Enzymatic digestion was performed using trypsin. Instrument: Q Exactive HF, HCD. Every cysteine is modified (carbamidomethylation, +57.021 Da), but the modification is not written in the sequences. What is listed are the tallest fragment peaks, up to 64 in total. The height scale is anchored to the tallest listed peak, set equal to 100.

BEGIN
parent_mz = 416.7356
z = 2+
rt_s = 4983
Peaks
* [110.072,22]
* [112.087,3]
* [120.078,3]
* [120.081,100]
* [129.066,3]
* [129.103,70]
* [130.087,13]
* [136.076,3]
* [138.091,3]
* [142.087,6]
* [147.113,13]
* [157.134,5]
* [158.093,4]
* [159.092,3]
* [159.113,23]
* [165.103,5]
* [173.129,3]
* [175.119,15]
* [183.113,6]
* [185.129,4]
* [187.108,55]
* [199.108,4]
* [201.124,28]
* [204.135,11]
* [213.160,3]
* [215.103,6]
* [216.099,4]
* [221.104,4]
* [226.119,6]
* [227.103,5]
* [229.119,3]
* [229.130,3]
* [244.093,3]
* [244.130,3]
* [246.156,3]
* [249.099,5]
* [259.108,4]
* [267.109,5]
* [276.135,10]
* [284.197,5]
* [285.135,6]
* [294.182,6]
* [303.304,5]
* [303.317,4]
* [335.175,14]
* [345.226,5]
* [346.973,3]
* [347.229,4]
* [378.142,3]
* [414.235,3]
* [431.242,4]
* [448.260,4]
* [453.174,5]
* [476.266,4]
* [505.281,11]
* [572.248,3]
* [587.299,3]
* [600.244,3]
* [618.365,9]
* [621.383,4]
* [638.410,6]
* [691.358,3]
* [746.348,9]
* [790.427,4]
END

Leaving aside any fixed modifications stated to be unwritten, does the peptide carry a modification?
No, there is none to report.

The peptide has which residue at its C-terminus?
Lysine, symbol K.

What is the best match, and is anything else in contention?
DVLGLMGK
Match confidence: secure, 99%

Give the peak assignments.
y1-H2O at 129.103, y1-NH3 at 130.087, y1 at 147.113, a2 at 187.108, y2 at 204.135, b2 at 215.103, internal LGL at 284.197, y3 at 335.175, y4 at 448.260, y5 at 505.281, y6 at 618.365

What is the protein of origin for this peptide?
Tetratricopeptide repeat protein 21A (Ttc21a, Q8C0S4), residues 179 to 186.